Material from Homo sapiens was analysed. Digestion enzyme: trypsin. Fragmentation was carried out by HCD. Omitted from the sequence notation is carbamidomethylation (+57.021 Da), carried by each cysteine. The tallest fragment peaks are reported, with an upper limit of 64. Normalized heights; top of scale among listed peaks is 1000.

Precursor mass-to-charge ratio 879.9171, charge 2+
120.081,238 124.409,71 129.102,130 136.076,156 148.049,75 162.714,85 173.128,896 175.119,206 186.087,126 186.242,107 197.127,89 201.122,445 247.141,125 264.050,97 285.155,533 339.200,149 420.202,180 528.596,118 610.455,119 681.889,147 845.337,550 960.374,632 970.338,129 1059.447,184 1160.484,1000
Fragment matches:
- 136.076: imm(Y)
- 173.128: a2
- 175.119: y1
- 186.087: internal GQ
- 201.122: b2
- 285.155: internal VGQ
- 339.200: b4-H2O
- 420.202: y4
- 845.337: y7
- 960.374: y8
- 1059.447: y9
- 1160.484: y10
Top hit: TVVGQITVDMMYGGMR as its M+1 isotope
Certainty: 85%
PTMs: none
Chemical formula: C74H124N20O23S3
Theoretical neutral mass: 1756.8310 Da
Bonds covered: 7 of 15
Organism: Homo sapiens
Measured neutral mass: 1757.820 Da (M+1 peak)
Order not shown by the fragments: T1-V2, V3-I6, M10-Y12, G13-M15